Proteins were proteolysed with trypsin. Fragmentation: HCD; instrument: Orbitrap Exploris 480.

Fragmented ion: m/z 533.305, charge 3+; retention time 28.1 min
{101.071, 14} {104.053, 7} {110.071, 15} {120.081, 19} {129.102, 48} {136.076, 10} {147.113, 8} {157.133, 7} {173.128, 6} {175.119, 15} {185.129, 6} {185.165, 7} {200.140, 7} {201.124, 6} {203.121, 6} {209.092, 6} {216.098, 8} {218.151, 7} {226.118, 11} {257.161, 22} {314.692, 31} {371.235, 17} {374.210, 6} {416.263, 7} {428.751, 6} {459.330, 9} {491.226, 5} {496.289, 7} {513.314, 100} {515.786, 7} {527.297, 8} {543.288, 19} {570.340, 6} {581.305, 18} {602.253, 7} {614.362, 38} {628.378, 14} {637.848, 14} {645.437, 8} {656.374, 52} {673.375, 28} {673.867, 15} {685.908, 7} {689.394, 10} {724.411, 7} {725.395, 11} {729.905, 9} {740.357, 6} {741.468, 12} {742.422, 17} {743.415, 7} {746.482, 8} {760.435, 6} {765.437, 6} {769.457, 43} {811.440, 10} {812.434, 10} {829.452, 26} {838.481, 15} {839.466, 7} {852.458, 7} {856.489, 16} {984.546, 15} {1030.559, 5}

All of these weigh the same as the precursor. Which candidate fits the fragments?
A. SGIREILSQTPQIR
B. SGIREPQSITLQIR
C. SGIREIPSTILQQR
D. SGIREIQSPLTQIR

The answer is A, SGIREILSQTPQIR.

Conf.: 0.99
Fragment ions: y4 = 513.314, b6 = 656.374, b7 = 769.457, y5 = 614.362, y7 = 829.452, y4²⁺ = 257.161, b5 = 543.288, y6 = 742.422, b8 = 856.489, y1 = 175.119, b9 = 984.546, b8-H2O = 838.481, immonium Q = 101.071, a6 = 628.378, internal-PQ = 226.118, y6-NH3 = 725.395, y7-NH3 = 812.434, y7-H2O = 811.440, precursor-H2O³⁺ = 527.297, internal-SQ = 216.098, y6-H2O = 724.411, b8-NH3 = 839.466, y4-NH3 = 496.289, y3 = 416.263, internal-LS-CO = 173.128, b8²⁺ = 428.751, internal-LS = 201.124